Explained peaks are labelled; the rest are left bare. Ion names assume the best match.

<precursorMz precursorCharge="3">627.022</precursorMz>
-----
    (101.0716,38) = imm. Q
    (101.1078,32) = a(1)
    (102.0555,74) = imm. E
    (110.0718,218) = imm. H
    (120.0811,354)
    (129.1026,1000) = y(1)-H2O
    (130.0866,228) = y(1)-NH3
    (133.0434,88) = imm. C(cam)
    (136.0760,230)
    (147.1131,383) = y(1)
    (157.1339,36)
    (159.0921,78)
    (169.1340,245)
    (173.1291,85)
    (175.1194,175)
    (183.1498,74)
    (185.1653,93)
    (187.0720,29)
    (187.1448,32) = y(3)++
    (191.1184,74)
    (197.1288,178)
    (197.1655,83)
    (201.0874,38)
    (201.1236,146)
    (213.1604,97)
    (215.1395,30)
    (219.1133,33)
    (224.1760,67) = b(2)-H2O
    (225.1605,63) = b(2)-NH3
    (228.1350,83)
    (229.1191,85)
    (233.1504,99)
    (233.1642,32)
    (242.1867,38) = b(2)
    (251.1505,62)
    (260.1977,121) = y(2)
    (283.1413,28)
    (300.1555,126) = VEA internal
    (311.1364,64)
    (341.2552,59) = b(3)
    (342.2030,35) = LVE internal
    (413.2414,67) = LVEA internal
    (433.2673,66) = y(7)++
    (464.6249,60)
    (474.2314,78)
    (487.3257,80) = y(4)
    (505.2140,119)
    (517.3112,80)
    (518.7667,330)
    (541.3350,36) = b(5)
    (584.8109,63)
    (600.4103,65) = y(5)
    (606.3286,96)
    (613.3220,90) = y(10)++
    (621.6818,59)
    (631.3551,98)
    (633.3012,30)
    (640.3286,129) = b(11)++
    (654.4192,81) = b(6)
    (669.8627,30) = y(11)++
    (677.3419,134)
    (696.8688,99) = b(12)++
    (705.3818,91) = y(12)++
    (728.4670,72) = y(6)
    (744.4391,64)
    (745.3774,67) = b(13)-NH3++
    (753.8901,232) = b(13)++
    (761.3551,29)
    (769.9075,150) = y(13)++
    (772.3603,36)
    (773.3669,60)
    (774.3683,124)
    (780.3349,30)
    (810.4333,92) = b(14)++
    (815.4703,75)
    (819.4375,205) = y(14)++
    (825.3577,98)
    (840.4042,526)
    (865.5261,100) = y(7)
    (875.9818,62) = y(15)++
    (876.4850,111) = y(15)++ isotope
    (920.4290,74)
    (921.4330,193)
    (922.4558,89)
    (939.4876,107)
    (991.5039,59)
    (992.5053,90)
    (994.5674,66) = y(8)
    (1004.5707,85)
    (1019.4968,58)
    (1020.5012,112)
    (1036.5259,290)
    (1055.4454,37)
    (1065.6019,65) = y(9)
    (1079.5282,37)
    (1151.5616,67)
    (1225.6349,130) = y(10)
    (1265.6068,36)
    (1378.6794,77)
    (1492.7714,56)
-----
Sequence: KLVEALC(cam)AEHQINLIK
Match probability: 0.99
Modified residues: carbamidomethylation on C7
Molecular formula: C83H143N23O24S
Share of listed intensity explained: 44%
Backbone bonds with an ion: 15 of 15
Protein: Small ribosomal subunit protein eS12 (RPS12, P25398)
Location: 63-78
Taxon: Homo sapiens
Precursor neutral mass: 1878.044 Da

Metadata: Material from Homo sapiens was analysed. Sample details: material: stimulated saliva; extract: LysC and trypsin digest; method: nano-LC C18 reversed phase, Q Exactive HF, top12 DDA HCD. The fragments were produced by HCD.